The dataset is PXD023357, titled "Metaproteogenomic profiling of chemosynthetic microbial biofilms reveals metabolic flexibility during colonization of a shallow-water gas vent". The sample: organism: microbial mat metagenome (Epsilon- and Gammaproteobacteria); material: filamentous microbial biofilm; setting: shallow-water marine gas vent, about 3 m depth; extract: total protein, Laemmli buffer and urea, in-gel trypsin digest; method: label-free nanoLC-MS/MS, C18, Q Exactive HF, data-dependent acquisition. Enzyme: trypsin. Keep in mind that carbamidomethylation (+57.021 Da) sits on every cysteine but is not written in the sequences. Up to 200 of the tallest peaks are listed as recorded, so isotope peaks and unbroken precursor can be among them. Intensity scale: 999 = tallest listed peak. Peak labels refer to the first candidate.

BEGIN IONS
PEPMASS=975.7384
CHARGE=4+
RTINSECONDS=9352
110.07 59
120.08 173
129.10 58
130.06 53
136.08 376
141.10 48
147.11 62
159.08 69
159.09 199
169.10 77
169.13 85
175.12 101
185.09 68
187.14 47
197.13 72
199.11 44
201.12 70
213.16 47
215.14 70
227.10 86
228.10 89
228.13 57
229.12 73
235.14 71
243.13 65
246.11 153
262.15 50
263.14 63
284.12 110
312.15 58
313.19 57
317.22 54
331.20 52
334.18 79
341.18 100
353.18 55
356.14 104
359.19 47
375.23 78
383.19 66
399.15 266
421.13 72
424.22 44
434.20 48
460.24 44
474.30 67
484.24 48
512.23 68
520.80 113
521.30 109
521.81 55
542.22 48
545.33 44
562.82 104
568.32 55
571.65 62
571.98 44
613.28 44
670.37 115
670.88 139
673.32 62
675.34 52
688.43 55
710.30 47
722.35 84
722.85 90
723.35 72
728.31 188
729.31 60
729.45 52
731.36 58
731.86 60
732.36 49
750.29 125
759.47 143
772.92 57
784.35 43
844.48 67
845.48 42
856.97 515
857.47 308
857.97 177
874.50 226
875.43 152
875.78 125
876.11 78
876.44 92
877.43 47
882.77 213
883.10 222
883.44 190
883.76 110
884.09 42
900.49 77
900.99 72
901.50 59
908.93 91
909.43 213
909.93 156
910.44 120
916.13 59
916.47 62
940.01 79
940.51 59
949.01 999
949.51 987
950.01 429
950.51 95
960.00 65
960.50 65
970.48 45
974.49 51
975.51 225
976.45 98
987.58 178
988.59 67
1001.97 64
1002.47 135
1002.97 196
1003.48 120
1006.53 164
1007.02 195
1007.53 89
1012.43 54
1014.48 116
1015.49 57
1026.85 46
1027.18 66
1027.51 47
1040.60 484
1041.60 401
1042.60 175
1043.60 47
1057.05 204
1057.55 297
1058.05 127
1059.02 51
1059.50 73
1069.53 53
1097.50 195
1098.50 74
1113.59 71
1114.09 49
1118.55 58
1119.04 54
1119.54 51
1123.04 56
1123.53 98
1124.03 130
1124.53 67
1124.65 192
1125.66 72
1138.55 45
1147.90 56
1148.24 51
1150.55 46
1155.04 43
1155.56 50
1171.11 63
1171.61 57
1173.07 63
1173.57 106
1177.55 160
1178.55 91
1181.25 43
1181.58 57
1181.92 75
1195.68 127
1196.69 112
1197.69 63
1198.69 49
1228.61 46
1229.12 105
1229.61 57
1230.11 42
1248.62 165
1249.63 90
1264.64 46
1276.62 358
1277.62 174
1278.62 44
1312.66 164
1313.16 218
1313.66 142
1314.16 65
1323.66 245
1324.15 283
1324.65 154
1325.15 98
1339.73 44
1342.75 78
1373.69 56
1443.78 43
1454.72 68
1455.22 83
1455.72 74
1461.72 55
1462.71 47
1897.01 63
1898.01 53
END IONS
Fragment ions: none
Matches: no peptide assigned
Neutral mass: 3898.924 Da